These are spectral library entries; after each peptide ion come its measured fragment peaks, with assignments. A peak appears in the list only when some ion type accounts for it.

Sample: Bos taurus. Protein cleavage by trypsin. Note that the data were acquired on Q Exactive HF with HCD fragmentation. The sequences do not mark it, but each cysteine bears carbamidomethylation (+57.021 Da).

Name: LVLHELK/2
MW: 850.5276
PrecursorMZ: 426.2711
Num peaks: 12
110.0714 84 immonium H
129.1024 84 y1-H2O
130.0863 37 y1-NH3
147.1128 68 y1
185.1646 95 a2
213.1593 34 b2
320.1948 16 y5++
371.2287 19 y3-H2O
508.2866 100 y4-H2O
526.2980 38 y4
639.3834 58 y5
738.4484 22 y6
How sure: good, 95%